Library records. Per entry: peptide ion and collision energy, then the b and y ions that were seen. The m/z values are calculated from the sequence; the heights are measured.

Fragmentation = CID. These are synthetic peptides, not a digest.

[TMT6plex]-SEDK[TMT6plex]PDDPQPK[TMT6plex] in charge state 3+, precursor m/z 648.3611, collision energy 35
376.276 2 y(1)
446.245 2 b(2)
459.768 2 b(4)²⁺
473.328 19 y(2)
561.272 14 b(3)
565.808 30 b(6)²⁺
601.387 1 y(3)
623.322 100 b(7)²⁺
691.906 9 y(8)²⁺
698.440 63 y(4)
735.877 3 b(9)²⁺
749.419 1 y(9)²⁺
813.467 9 y(5)
1245.636 1 b(7)

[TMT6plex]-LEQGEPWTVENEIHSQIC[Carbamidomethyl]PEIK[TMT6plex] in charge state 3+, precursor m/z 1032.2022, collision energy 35
343.254 4 b(1)
376.276 22 y(1)
438.247 1 y(5)²⁺
472.297 12 b(2)
489.360 23 y(2)
494.789 2 y(6)²⁺
600.355 9 b(3)
602.334 2 y(8)²⁺
618.402 5 y(3)
657.377 8 b(4)
670.863 23 y(9)²⁺
715.455 83 y(4)
727.405 11 y(10)²⁺
786.419 85 b(5)
791.927 3 y(11)²⁺
848.948 9 y(12)²⁺
875.486 100 y(5)
883.472 3 b(6)
913.469 8 y(13)²⁺
946.473 54 b(14)²⁺
963.004 3 y(14)²⁺
988.570 51 y(6)
989.989 47 b(15)²⁺
1013.527 8 y(15)²⁺
1054.018 41 b(16)²⁺
1069.552 19 b(7)
1106.567 4 y(16)²⁺
1110.560 66 b(17)²⁺
1116.628 25 y(7)
1155.094 29 y(17)²⁺
1170.599 17 b(8)
1190.576 37 b(18)²⁺
1203.661 73 y(8)
1239.102 2 b(19)²⁺
1248.125 3 y(19)²⁺
1269.668 19 b(9)
1303.623 28 b(20)²⁺
1312.155 2 y(20)²⁺
1340.719 36 y(9)
1360.165 23 b(21)²⁺
1376.676 6 y(21)²⁺
1398.710 17 b(10)
1453.803 6 y(10)
1512.753 5 b(11)
1582.846 1 y(11)
1641.796 22 b(12)
1696.889 2 y(12)
1754.880 31 b(13)
1825.932 1 y(13)
1891.939 2 b(14)

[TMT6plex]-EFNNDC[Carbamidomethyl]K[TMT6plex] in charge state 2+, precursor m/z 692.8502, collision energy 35
359.213 21 b(1)
376.276 8 y(1)
506.281 18 b(2)
513.747 2 y(6)²⁺
536.306 100 y(2)
620.324 20 b(3)
651.333 20 y(3)
734.367 6 b(4)
765.376 9 y(4)
849.394 85 b(5)
879.419 22 y(5)
1009.425 16 b(6)
1026.488 31 y(6)

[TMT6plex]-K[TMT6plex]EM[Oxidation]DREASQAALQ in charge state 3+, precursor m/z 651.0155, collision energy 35
260.160 5 y(2)
358.739 2 b(2)²⁺
489.770 6 b(4)²⁺
632.342 2 b(6)²⁺
667.861 1 b(7)²⁺
711.377 1 b(8)²⁺
775.406 5 b(9)²⁺
810.924 25 b(10)²⁺
846.443 100 b(11)²⁺
902.985 81 b(12)²⁺
973.506 2 y(9)
978.533 2 b(4)

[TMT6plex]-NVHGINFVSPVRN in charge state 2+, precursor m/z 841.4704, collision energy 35
336.195 2 y(6)²⁺
344.213 16 b(1)
443.282 10 b(2)
485.283 4 y(4)
551.804 10 y(10)²⁺
555.817 2 b(8)²⁺
572.315 7 y(5)
580.340 11 b(3)
599.333 3 b(9)²⁺
620.333 3 y(11)²⁺
637.362 9 b(4)
647.859 7 b(10)²⁺
697.393 4 b(11)²⁺
750.446 5 b(5)
775.444 100 b(12)²⁺
818.452 19 y(7)
864.489 3 b(6)
932.495 12 y(8)
1011.557 5 b(7)
1045.579 3 y(9)
1102.600 15 y(10)
1110.626 10 b(8)
1197.658 5 b(9)
1239.659 14 y(11)
1338.728 9 y(12)
1393.779 3 b(11)

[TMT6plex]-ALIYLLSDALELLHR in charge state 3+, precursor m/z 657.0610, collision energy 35
312.178 11 y(2)
425.262 22 y(3)
426.259 22 y(7)²⁺
527.375 67 b(3)
538.346 44 y(4)
583.830 22 y(10)²⁺
640.372 33 y(11)²⁺
667.389 44 y(5)
690.439 67 b(4)
780.473 44 y(6)
803.523 100 b(5)
851.510 22 y(7)
898.032 11 b(14)²⁺
916.607 22 b(6)
966.537 22 y(8)
1053.569 33 y(9)
1118.666 11 b(8)

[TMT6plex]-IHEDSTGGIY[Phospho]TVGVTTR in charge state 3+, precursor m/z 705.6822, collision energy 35
276.167 4 y(2)
316.690 1 y(6)²⁺
343.254 6 b(1)
362.695 20 b(4)²⁺
367.214 1 y(7)²⁺
377.214 38 y(3)
406.211 8 b(5)²⁺
456.735 5 b(6)²⁺
476.283 32 y(4)
480.313 10 b(2)
485.246 14 b(7)²⁺
488.729 3 y(8)²⁺
513.756 95 b(8)²⁺
533.304 74 y(5)
545.271 20 y(9)²⁺
570.298 51 b(9)²⁺
573.781 21 y(10)²⁺
602.292 18 y(11)²⁺
609.356 10 b(3)
632.373 31 y(6)
652.816 26 y(12)²⁺
691.813 49 b(10)²⁺
696.332 46 y(13)²⁺
724.383 22 b(4)
733.420 100 y(7)
742.337 30 b(11)²⁺
753.845 7 y(14)²⁺
791.871 11 b(12)²⁺
811.415 15 b(5)
818.367 7 y(15)²⁺
820.382 53 b(13)²⁺
869.916 12 b(14)²⁺
886.896 7 y(16)²⁺
912.462 25 b(6)
920.440 12 b(15)²⁺
969.484 17 b(7)
970.964 18 b(16)²⁺
976.450 69 y(8)
1026.505 15 b(8)
1089.534 8 y(9)
1139.589 5 b(9)
1146.555 14 y(10)
1203.577 12 y(11)
1304.625 2 y(12)
1391.657 1 y(13)